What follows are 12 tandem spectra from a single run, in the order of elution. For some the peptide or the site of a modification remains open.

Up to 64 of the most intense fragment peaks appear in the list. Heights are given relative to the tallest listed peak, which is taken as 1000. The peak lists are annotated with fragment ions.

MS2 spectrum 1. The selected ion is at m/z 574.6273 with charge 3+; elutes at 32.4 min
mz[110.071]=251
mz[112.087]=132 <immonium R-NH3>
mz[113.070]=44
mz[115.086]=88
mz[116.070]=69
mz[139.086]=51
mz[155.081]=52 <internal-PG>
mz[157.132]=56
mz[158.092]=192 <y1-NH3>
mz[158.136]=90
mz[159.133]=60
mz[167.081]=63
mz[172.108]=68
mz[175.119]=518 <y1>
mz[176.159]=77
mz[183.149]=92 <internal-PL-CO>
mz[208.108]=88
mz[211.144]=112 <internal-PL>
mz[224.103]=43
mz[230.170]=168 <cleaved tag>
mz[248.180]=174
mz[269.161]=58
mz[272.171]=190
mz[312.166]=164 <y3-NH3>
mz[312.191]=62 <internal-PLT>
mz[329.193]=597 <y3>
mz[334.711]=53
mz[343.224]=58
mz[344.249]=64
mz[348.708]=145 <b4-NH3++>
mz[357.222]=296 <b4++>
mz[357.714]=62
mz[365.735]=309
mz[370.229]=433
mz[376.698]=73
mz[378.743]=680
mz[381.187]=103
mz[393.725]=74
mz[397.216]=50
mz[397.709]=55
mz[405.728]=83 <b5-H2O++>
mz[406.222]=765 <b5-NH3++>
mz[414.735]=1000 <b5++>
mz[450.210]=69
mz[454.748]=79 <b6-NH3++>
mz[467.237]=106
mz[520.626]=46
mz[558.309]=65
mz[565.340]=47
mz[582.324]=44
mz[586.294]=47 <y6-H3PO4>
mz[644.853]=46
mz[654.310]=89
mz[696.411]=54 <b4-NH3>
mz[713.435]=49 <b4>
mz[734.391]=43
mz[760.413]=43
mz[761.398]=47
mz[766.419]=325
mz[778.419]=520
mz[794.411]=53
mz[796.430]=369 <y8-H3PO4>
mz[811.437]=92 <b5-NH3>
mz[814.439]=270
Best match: [TMT6plex]-RRGNDPLTSS[Phospho]PGR (0.80); [TMT6plex]-RRGNDPLTS[Phospho]SPGR (0.05)
Too few site-determining ions to place the modification firmly.

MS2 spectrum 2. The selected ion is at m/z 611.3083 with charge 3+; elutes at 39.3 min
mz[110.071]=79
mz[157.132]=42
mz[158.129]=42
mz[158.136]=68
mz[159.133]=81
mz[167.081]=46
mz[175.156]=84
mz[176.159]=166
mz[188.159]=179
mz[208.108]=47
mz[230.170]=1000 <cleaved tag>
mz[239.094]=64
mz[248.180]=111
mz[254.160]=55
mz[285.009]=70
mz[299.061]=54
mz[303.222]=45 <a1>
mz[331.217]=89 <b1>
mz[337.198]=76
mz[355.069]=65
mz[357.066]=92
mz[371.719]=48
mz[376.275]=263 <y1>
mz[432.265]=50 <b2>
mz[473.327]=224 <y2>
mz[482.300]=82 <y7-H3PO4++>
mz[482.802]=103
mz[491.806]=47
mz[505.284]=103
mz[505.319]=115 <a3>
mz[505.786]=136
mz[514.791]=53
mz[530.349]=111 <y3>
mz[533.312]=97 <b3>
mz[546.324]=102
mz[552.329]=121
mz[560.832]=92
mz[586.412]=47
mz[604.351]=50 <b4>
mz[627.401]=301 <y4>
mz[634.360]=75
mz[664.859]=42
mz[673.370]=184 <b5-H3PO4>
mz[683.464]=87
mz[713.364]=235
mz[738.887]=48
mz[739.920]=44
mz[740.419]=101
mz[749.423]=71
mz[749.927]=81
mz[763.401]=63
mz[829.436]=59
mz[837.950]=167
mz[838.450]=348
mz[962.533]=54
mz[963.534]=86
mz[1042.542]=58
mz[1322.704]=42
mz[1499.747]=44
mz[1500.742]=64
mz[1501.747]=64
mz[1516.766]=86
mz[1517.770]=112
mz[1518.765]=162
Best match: [TMT6plex]-TTTAS[Phospho]PRT[Phospho]PGPK[TMT6plex] (0.99)

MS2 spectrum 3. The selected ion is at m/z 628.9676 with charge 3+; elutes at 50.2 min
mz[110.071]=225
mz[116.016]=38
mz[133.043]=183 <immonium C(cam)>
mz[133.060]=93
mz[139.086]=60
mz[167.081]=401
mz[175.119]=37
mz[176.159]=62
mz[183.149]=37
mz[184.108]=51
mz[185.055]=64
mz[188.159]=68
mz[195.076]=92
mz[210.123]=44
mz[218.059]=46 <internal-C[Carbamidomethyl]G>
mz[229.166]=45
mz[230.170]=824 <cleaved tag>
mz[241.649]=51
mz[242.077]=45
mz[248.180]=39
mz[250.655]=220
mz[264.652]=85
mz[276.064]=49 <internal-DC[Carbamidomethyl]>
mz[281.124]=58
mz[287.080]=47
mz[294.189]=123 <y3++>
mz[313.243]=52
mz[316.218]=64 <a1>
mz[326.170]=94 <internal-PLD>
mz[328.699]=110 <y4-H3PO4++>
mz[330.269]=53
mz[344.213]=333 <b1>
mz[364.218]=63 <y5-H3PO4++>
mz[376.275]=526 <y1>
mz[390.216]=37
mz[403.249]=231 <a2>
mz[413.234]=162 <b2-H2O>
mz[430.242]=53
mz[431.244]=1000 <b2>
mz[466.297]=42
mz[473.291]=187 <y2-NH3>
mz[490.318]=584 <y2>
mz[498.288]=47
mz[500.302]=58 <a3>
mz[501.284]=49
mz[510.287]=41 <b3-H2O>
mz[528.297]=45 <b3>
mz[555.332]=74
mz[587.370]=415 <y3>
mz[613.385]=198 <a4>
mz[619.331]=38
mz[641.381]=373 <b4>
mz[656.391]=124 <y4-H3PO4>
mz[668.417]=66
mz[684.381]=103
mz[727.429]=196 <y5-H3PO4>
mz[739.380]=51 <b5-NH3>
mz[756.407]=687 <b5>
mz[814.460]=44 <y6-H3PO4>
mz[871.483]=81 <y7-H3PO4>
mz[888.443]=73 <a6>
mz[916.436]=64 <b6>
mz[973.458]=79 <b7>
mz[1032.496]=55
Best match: [TMT6plex]-NSPLDC[Carbamidomethyl]GSAS[Phospho]PNK[TMT6plex] (0.99)

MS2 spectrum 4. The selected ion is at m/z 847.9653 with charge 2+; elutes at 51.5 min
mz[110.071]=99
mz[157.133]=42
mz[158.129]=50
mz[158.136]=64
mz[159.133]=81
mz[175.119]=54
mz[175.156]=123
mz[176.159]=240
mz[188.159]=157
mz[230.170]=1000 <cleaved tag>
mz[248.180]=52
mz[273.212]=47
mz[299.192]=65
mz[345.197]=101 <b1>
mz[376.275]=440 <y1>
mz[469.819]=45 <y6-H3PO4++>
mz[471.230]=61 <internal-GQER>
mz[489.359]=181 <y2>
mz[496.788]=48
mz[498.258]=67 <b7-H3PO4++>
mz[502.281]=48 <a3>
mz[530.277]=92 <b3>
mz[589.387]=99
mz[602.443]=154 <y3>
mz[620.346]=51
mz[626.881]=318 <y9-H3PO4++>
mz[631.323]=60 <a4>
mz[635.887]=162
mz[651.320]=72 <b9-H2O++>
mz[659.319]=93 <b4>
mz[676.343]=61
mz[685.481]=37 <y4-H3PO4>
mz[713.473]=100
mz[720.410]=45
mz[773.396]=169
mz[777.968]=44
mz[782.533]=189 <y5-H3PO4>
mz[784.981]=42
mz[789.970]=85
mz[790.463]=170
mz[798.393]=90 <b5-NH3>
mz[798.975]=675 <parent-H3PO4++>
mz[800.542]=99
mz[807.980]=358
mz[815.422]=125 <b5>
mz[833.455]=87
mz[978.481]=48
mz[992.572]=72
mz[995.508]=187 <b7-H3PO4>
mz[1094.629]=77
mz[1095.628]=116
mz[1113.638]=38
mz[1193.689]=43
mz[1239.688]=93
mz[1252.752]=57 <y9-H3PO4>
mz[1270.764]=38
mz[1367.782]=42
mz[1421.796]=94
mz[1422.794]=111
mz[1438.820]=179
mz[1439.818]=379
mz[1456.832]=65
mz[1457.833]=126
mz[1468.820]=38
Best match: [TMT6plex]-DGQERPT[Phospho]ILK[TMT6plex] (0.99)

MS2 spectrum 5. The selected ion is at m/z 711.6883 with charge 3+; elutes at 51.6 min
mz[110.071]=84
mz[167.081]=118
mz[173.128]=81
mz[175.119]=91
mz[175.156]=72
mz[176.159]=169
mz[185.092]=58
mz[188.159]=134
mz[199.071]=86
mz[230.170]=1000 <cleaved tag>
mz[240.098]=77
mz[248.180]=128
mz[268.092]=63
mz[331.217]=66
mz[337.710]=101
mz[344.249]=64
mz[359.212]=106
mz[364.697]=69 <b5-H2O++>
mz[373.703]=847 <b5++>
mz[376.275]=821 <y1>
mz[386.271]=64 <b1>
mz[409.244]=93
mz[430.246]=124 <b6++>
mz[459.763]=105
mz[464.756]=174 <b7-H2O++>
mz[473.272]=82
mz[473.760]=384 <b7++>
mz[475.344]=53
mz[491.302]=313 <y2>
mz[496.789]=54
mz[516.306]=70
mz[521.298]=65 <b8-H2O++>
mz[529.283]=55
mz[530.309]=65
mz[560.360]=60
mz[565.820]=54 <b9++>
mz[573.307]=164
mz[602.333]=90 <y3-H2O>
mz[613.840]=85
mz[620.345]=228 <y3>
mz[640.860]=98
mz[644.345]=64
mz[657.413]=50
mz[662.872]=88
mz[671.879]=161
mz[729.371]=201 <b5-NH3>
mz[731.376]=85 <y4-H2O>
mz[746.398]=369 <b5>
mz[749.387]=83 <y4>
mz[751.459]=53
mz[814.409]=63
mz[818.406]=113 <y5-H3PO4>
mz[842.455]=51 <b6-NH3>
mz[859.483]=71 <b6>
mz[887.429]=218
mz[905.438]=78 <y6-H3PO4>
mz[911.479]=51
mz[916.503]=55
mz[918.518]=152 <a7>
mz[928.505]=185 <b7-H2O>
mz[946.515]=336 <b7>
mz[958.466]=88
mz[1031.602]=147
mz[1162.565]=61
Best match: [TMT6plex]-RASSDLSIASS[Phospho]EEDK[TMT6plex] (0.80); [TMT6plex]-RASSDLSIAS[Phospho]SEEDK[TMT6plex] (0.20)
Too few site-determining ions to place the modification firmly.

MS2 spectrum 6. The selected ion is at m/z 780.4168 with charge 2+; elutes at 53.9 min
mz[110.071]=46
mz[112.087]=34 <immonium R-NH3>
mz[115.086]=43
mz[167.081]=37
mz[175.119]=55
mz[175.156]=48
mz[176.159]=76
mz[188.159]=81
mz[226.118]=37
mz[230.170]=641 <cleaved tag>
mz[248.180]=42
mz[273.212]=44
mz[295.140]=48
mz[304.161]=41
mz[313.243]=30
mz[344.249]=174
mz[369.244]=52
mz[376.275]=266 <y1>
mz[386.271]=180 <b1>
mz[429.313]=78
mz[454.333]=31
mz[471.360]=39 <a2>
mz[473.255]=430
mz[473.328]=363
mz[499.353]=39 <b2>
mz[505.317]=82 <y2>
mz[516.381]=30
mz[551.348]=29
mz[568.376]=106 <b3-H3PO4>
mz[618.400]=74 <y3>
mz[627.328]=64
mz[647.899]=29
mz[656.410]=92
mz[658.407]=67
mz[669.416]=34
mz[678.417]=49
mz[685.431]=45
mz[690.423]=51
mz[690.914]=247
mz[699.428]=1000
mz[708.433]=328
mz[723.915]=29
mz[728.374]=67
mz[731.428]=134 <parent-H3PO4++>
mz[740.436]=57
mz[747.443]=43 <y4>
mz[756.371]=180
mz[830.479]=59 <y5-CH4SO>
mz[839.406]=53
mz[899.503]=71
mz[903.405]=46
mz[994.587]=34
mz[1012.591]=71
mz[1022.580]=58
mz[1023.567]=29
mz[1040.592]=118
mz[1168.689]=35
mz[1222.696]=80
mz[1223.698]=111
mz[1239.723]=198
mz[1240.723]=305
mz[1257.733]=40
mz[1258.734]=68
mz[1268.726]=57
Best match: [TMT6plex]-RLS[Phospho]M[Oxidation]EIEK[TMT6plex] (0.90)

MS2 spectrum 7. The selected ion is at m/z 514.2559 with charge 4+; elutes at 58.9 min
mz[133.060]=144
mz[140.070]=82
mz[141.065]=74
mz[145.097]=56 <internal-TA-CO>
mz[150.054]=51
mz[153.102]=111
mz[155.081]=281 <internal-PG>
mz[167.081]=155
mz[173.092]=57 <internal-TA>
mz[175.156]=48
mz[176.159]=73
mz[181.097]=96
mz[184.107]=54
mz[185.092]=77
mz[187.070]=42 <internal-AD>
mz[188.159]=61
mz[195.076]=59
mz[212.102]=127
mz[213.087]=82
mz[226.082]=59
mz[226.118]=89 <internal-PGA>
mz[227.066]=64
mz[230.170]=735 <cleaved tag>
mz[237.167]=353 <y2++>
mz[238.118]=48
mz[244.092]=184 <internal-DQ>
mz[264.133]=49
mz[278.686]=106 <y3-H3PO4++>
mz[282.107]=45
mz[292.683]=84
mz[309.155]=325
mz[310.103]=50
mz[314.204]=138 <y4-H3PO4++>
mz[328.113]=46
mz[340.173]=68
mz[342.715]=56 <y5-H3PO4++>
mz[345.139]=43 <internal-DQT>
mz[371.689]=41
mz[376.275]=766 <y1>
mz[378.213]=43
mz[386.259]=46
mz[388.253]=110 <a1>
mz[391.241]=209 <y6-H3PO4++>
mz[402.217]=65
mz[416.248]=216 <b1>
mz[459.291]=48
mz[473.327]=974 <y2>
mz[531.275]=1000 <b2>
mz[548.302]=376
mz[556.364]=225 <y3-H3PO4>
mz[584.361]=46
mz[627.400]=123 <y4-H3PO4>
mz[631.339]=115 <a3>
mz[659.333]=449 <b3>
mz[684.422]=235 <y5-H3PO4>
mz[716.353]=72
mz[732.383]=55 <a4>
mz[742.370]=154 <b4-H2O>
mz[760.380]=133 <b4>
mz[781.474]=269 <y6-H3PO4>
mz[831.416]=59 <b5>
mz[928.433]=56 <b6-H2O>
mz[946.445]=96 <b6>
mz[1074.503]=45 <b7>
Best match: [TMT6plex]-WDQTADQTPGAT[Phospho]PK[TMT6plex] (0.99)

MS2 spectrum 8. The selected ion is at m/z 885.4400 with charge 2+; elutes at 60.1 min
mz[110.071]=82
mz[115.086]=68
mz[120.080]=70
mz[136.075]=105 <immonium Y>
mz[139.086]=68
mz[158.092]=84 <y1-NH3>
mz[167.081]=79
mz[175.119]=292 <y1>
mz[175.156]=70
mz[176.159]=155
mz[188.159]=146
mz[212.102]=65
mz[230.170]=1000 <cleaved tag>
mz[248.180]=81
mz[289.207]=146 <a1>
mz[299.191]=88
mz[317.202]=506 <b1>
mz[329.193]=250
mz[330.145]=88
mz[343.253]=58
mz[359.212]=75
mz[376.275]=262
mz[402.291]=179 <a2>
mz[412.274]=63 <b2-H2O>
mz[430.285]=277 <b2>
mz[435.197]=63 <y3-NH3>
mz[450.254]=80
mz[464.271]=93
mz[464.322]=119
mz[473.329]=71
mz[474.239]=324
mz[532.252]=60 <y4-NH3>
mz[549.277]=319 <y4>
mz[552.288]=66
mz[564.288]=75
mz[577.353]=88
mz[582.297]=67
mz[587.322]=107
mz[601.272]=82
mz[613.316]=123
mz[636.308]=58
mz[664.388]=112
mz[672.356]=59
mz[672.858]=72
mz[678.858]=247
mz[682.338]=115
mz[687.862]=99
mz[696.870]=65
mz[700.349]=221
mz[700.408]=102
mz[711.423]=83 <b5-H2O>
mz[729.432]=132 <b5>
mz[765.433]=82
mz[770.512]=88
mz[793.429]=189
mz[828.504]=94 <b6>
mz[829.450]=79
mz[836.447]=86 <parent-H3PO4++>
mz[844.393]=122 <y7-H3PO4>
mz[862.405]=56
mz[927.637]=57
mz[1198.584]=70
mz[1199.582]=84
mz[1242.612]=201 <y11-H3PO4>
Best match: [TMT6plex]-SLPTTVPES[Phospho]PNYR (0.95)

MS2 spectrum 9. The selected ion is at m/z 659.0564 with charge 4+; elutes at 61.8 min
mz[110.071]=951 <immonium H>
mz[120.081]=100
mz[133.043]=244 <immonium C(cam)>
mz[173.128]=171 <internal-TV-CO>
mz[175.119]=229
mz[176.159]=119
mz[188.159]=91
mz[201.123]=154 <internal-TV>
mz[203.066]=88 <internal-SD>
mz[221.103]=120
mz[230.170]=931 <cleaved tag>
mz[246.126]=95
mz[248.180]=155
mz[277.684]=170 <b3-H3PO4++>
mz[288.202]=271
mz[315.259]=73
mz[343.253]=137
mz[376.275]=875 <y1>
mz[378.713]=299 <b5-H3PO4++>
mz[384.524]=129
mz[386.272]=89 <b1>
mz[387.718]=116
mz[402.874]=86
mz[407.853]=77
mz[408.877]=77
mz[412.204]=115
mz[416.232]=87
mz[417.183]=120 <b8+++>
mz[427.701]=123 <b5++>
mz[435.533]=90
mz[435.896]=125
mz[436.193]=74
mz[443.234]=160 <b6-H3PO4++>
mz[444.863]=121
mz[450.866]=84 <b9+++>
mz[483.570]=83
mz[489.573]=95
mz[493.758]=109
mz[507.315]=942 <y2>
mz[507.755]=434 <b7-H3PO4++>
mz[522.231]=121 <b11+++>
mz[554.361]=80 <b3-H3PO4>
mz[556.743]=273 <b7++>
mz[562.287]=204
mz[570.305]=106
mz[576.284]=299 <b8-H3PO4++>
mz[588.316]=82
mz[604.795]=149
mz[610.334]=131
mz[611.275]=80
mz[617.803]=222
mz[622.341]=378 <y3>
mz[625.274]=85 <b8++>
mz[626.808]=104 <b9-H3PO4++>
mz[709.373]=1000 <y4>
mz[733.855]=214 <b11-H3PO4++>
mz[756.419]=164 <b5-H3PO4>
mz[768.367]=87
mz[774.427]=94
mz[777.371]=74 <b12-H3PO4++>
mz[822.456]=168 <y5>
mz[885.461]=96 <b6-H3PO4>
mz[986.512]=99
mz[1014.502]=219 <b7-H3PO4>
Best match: [TMT6plex]-RVS[Phospho]SDEEHTVDSC[Carbamidomethyl]ISDMK[TMT6plex] (0.95)

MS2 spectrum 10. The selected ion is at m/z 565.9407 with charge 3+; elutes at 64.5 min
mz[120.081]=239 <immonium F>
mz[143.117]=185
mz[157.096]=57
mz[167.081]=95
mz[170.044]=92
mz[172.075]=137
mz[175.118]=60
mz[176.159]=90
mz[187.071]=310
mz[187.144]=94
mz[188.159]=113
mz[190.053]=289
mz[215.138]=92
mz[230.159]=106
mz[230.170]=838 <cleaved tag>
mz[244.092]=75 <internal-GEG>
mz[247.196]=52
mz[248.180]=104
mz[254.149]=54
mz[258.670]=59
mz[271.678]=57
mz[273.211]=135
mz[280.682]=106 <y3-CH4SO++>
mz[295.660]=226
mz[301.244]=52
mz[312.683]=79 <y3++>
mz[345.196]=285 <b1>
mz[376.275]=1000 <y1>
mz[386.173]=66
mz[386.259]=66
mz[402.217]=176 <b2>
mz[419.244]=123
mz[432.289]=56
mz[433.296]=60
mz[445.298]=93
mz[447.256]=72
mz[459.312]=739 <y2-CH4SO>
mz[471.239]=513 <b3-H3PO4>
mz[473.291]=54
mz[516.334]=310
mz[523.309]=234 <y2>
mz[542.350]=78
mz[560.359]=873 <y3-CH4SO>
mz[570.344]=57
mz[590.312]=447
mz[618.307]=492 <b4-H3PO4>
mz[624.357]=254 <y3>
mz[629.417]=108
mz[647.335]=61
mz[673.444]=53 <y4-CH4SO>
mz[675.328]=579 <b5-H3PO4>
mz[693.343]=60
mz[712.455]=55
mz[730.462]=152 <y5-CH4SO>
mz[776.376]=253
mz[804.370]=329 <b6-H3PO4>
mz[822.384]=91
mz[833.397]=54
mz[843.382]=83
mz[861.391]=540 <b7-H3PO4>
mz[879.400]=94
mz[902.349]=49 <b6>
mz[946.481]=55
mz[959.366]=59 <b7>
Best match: [TMT6plex]-DGS[Phospho]FGEGLTM[Oxidation]K[TMT6plex] (0.99)

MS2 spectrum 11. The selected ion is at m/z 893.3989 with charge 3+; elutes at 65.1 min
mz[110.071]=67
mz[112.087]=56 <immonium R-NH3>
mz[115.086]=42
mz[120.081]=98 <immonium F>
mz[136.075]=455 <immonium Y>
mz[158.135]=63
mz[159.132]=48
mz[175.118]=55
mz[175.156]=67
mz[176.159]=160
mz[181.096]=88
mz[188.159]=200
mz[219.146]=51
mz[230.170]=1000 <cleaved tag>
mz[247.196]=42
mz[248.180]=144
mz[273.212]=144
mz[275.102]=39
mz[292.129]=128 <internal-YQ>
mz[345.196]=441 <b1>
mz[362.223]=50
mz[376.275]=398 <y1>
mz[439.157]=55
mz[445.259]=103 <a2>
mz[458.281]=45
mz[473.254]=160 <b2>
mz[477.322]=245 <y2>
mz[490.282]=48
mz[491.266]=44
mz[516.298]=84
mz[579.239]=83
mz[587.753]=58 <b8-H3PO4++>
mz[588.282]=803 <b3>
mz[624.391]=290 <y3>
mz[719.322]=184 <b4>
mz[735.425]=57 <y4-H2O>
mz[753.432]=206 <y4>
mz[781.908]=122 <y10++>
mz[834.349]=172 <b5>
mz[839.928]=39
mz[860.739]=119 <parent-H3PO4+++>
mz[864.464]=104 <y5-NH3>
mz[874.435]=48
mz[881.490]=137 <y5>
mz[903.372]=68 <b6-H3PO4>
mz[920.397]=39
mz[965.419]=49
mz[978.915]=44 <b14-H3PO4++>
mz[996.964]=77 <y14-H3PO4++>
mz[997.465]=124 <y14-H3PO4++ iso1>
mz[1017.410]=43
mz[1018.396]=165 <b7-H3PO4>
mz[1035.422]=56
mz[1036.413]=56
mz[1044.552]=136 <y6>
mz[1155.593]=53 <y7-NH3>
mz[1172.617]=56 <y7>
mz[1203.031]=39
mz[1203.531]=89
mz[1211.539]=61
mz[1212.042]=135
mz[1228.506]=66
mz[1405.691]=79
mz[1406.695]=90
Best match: [TMT6plex]-DQDMDS[Phospho]DRAYQYQEFTK[TMT6plex] (0.99)

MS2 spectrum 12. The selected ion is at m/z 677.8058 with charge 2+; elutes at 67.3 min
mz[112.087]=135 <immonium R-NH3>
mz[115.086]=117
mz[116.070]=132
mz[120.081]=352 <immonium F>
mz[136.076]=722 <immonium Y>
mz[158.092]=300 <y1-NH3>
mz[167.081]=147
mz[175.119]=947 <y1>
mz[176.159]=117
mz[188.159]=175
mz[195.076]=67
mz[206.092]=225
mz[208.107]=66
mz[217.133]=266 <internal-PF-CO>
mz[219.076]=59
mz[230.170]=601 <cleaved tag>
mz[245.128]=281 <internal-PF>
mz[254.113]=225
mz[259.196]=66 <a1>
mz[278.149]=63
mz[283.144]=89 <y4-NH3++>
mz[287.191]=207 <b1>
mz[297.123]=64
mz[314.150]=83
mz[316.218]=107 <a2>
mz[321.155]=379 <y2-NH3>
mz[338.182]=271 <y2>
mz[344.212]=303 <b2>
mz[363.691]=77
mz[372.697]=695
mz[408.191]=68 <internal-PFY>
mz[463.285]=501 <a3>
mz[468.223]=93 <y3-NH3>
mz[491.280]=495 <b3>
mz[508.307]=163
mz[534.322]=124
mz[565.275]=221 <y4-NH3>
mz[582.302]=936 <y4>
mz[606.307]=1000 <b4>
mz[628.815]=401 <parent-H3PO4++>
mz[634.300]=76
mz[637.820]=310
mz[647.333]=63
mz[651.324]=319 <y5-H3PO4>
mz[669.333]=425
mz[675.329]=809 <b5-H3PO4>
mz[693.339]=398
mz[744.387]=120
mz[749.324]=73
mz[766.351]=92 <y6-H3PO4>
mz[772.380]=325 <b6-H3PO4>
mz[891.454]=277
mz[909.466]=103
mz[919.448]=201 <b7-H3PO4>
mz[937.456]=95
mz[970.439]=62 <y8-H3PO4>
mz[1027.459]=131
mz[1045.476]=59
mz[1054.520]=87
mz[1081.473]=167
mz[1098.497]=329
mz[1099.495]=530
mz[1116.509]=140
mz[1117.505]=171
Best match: [TMT6plex]-GGFDS[Phospho]PFYR (0.99)

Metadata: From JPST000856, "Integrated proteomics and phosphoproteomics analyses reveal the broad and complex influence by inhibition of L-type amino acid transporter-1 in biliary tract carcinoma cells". In terms of species, the sample is from Homo sapiens. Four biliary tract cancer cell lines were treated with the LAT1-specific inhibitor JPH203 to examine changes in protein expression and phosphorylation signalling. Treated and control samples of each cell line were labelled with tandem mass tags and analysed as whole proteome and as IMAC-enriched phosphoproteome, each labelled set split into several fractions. Conditions of this sample: strain: KKU-100; material: biliary tract cancer cells; extract: IMAC phosphopeptide enrichment. enzyme=trypsin. Data acquired on Q Exactive.